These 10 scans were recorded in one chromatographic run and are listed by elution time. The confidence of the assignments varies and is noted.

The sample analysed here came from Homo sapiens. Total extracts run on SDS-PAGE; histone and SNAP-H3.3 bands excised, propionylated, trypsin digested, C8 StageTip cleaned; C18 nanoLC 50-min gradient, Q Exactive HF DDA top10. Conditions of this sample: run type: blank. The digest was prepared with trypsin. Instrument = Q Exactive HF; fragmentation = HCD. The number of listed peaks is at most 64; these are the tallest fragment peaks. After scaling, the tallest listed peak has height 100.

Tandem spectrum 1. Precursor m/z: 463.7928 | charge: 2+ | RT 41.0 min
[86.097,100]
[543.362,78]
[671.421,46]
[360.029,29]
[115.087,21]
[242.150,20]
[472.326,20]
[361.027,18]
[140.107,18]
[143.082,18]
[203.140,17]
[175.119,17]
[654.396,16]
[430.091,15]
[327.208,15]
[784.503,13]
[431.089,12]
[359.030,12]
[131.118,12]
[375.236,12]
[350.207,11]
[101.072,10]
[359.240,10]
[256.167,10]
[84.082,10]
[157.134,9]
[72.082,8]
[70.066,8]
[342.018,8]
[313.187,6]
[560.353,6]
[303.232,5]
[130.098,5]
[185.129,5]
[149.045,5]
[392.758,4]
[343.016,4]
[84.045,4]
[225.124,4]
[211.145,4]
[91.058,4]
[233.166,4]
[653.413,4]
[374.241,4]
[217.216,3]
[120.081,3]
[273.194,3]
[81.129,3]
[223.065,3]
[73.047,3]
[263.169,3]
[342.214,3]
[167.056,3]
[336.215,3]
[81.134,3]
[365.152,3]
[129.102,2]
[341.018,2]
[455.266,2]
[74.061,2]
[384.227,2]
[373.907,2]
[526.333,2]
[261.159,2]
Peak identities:
mz,ion
175.119,y1
359.240,y2
472.326,y3
543.362,y4
671.421,y5
336.215,y5^2
784.503,y6
392.758,y6^2
143.082,b2
256.167,b3
384.227,b4
455.266,b5
342.214,y2-17
526.333,y4-17
654.396,y5-17
115.087,a2
157.134,int. AL-28
185.129,int. AL
242.150,int. LQ
313.187,int. ALQ
84.045,immonium Q-17
86.097,immonium L/I
101.072,immonium Q
Leading candidate: AALQALK[Propionyl]R [90%]

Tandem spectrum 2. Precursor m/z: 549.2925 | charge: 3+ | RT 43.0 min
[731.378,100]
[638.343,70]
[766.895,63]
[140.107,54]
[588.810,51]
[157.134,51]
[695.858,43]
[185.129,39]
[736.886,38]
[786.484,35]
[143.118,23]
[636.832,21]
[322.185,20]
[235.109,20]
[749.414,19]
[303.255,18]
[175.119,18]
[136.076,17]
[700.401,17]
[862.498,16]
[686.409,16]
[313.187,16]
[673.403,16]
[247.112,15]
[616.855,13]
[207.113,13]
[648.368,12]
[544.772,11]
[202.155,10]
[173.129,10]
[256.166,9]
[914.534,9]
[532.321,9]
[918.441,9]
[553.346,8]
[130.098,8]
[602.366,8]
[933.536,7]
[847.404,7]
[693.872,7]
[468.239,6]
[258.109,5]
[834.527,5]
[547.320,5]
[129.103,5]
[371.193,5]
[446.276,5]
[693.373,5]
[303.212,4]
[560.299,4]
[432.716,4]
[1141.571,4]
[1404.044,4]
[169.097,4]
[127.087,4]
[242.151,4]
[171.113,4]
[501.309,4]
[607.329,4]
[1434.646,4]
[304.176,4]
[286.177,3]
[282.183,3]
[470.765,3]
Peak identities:
mz,ion
175.119,y1
322.185,y2
607.329,y4
432.716,y7^2
468.239,y8^2
560.299,y9^2
588.810,y10^2
638.343,y11^2
695.858,y12^2
731.378,y13^2
766.895,y14^2
185.129,b2
256.166,b3
371.193,b4
304.176,y2-18
847.404,y7-17
918.441,y8-17
157.134,a2
242.151,int. GK[Propionyl]
258.109,int. AAD
313.187,int. GK[Propionyl]A
Leading candidate: LAADVGK[Propionyl]AGAEREFR [90%]

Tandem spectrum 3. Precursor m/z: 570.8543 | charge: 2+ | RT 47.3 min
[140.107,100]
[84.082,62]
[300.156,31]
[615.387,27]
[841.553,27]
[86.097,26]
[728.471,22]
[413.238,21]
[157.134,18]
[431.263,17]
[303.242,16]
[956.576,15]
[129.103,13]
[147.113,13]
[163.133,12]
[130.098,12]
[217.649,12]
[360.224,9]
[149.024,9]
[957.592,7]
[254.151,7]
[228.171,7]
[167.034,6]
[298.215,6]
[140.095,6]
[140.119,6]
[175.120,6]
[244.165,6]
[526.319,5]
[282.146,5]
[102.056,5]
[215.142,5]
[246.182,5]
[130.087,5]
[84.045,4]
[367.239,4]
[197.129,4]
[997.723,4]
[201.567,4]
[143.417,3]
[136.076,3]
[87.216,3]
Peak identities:
mz,ion
147.113,y1
246.182,y2
360.224,y3
431.263,y4
615.387,y5
728.471,y6
841.553,y7
956.576,y8
300.156,b2
413.238,b3
526.319,b4
129.103,y1-18
130.087,y1-17
228.171,y2-18
282.146,b2-18
157.134,a1
298.215,int. LK[Propionyl]
84.082,immonium K-17
86.097,immonium L/I
Leading candidate: K[Propionyl]DLLK[Propionyl]ANVK [75%]; else [Propionyl]-KDLLK[Propionyl]ANVK [10%]

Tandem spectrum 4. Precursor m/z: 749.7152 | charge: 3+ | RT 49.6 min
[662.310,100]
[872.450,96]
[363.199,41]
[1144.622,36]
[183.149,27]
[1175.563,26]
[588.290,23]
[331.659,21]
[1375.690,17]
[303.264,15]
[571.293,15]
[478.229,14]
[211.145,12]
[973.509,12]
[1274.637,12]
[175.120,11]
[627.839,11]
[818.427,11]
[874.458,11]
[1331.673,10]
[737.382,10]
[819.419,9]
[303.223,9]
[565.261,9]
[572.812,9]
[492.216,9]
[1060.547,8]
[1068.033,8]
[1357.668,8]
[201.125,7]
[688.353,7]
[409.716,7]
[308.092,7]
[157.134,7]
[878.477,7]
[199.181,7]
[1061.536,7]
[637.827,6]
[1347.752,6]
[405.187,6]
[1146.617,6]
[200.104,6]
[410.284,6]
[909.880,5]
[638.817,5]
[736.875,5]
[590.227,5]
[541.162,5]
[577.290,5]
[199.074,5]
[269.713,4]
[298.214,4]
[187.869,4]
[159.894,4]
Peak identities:
mz,ion
175.120,y1
363.199,y3
478.229,y4
565.261,y5
872.450,y8
973.509,y9
878.477,y16^2
492.216,b4
662.310,b6
331.659,b6^2
818.427,b7
409.716,b7^2
1060.547,b9
1175.563,b10
588.290,b10^2
1274.637,b11
637.827,b11^2
1375.690,b12
688.353,b12^2
736.875,b13^2
1357.668,b12-18
183.149,int. PI-28
201.125,int. VT
211.145,int. PI
Leading candidate: SGM[Oxidation]K[Lactyl]IGRIEDVTPIPSDSTR [65%]; else anything else [35%]

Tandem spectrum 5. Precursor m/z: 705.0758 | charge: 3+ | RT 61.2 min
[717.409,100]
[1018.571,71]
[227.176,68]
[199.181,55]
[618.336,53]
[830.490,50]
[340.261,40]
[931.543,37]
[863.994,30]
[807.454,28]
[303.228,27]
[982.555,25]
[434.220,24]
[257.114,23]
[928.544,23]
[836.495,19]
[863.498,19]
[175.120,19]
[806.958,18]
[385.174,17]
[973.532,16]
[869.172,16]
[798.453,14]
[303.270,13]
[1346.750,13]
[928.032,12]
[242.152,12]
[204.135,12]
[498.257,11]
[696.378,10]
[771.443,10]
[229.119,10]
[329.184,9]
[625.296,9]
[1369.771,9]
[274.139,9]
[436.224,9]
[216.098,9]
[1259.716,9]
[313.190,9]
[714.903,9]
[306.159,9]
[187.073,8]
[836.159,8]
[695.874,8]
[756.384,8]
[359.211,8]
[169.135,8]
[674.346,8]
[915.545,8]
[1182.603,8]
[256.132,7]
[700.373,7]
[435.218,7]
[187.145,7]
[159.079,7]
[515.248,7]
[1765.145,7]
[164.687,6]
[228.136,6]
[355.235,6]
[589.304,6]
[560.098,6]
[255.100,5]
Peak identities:
mz,ion
175.120,y1
306.159,y2
434.220,y3
618.336,y4
717.409,y5
359.211,y5^2
830.490,y6
931.543,y7
1018.571,y8
1259.716,y10
1346.750,y11
227.176,b2
340.261,b3
836.495,b9-18
199.181,a2
187.073,int. GE
242.152,int. GK[Propionyl]
313.190,int. K[Propionyl]Q
329.184,int. SGK[Propionyl]
355.235,int. LLGA
Leading candidate: LLLLGAGESGK[Propionyl]STIVK[Propionyl]QMR [90%]

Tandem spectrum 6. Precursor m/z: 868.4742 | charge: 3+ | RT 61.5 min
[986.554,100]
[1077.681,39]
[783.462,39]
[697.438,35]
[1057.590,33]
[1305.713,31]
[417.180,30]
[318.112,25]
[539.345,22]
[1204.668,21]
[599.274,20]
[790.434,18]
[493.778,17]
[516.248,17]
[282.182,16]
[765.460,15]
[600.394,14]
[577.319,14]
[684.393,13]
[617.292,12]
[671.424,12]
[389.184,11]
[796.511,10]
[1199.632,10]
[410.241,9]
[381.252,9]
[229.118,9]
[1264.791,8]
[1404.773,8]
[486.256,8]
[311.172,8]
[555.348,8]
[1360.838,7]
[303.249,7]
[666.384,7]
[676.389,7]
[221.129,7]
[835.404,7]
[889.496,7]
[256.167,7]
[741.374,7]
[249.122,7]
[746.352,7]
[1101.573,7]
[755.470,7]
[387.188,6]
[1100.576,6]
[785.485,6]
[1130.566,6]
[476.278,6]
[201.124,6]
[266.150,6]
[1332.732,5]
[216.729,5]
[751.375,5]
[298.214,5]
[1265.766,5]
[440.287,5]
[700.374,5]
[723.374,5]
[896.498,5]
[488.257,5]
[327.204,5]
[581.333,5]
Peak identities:
mz,ion
476.278,y4
577.319,y5
676.389,y6
790.434,y7
889.496,y8
986.554,y9
493.778,y9^2
1057.590,y10
1204.668,y11
1305.713,y12
1404.773,y13
229.118,b2
387.188,b4
486.256,b5
896.498,b8
1100.576,b10
1199.632,b11
700.374,b13^2
581.333,b6-18
201.124,a2
311.172,int. PVN
410.241,int. PVNV
1101.573,b10 isotope
Leading candidate: VETGVLK[Lactyl]PGM[Oxidation]VVTFAPVNVTTEVK [70%]; else anything else [30%]

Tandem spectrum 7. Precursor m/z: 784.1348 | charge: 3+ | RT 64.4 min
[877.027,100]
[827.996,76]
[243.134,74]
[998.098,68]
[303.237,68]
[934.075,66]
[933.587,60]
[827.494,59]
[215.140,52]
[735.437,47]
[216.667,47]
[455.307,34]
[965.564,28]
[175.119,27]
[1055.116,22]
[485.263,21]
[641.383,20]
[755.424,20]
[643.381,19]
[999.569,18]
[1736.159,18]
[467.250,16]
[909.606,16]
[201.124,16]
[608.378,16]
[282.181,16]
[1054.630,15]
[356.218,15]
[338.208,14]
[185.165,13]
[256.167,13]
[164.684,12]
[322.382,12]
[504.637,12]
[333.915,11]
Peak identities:
mz,ion
175.119,y1
909.606,y8
455.307,y8^2
643.381,y11^2
735.437,y12^2
827.494,y13^2
877.027,y14^2
933.587,y15^2
998.098,y16^2
1054.630,y17^2
243.134,b2
356.218,b3
485.263,b4
338.208,b3-18
467.250,b4-18
215.140,a2
827.996,y13^2 isotope
Leading candidate: ELLEIVK[Propionyl]K[Propionyl]NFDLRPGVIVR [90%]

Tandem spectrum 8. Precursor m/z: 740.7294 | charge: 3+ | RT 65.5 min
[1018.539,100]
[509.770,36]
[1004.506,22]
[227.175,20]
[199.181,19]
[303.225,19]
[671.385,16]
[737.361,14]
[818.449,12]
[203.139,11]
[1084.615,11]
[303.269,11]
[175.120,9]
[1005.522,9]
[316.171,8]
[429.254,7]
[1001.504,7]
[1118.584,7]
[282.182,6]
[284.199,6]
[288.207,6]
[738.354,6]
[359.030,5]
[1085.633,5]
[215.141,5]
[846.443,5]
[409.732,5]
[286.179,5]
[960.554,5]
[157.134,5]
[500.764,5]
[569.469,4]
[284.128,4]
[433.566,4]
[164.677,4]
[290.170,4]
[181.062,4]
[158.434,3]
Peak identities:
mz,ion
175.120,y1
737.361,y6
1018.539,y8
509.770,y8^2
316.171,b2
429.254,b3
671.385,b5
818.449,b6
409.732,b6^2
1004.506,b8
1001.504,y8-17
500.764,y8-18^2
282.182,int. PK[Propionyl]
286.179,int. K[Propionyl]T
Leading candidate: MK[Propionyl]IELFADVVPK[Propionyl]TAENFR [35%]; else anything else [65%]

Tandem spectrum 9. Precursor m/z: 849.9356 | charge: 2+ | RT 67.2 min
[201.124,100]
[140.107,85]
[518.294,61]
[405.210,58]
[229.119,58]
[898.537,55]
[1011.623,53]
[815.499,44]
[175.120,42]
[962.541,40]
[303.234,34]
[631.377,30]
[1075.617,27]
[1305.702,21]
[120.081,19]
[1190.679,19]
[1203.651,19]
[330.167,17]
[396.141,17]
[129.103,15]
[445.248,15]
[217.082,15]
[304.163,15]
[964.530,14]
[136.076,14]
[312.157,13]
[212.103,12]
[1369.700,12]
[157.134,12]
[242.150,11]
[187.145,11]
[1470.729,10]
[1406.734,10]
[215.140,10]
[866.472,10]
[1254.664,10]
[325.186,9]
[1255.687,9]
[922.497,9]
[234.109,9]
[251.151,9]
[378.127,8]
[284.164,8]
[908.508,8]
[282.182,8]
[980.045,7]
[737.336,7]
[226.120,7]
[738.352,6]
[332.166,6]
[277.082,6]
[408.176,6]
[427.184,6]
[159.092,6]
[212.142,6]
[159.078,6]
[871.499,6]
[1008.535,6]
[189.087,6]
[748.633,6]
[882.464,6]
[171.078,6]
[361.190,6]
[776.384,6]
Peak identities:
mz,ion
175.120,y1
304.163,y2
405.210,y3
518.294,y4
631.377,y5
1254.664,y9
1369.700,y10
229.119,b2
330.167,b3
1190.679,y9-64
1305.702,y10-64
312.157,b3-18
427.184,b4-18
201.124,a2
136.076,immonium Y
Leading candidate: DLTDYLM[Oxidation]K[Lactyl]ILTER [75%]; else anything else [25%]

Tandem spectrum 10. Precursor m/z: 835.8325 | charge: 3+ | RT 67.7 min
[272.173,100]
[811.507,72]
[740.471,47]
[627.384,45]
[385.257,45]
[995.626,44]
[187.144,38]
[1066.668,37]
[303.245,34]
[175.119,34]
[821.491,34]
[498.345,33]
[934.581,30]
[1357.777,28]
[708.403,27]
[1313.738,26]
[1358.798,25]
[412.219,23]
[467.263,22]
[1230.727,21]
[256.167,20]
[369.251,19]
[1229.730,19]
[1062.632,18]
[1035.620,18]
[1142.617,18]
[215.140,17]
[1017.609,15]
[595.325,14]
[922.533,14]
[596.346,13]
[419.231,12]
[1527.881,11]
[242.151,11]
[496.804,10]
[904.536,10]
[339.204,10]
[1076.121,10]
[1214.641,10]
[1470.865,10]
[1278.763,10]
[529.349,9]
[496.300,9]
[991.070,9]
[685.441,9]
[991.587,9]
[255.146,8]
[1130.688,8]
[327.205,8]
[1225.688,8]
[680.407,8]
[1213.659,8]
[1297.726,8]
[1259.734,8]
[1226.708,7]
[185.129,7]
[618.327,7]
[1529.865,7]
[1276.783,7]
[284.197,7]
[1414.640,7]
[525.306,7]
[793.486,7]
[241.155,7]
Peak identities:
mz,ion
175.119,y1
272.173,y2
385.257,y3
498.345,y4
627.384,y5
740.471,y6
811.507,y7
995.626,y8
1066.668,y9
1229.730,y10
1357.777,y12
1470.865,y13
215.140,b2
922.533,b8
1035.620,b9
1276.783,b12
255.146,y2-17
793.486,y7-18
904.536,b8-18
1017.609,b9-18
1130.688,b10-18
1259.734,b12-17
187.144,a2
284.197,a3
185.129,int. AL
242.151,int. GK[Propionyl]
256.167,int. AK[Propionyl]
327.205,int. AK[Propionyl]A
339.204,int. PGK[Propionyl]
369.251,int. K[Propionyl]AL
419.231,int. YAK[Propionyl]
467.263,int. PGK[Propionyl]Q
595.325,int. PGK[Propionyl]QQ
708.403,int. PGK[Propionyl]QQL
1230.727,y10 isotope
Leading candidate: TIPGK[Propionyl]QQLLIGAYAK[Propionyl]ALEIIPR [90%]